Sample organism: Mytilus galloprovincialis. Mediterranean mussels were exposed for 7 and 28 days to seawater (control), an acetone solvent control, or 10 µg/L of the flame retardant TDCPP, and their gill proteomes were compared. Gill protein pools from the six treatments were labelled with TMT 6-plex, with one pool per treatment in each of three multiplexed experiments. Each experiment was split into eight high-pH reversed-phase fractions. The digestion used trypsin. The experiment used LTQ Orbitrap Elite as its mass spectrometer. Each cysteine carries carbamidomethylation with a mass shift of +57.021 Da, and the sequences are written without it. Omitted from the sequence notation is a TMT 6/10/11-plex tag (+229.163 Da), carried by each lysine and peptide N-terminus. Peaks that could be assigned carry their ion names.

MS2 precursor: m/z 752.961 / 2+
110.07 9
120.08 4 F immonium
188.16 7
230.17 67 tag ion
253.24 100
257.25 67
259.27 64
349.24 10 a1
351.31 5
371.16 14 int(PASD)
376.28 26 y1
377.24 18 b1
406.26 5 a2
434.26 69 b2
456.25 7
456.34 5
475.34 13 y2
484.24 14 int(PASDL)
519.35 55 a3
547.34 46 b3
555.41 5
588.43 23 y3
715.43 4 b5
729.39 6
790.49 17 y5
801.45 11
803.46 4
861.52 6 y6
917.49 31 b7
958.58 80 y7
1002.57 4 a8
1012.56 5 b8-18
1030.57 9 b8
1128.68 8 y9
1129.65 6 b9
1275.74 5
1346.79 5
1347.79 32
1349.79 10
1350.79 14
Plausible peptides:
* FGIPASDLVK (near certain, 99%)
Calculated monoisotopic mass: 1503.9067 Da | Bond coverage: 8 of 9 | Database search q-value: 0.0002 | Source protein: Uncharacterized protein (MGAL_10B044163, A0A8B6CM42) | Taxon: Mytilus galloprovincialis | Observed mass: 1503.907 Da | Order taken from the database: S6-D7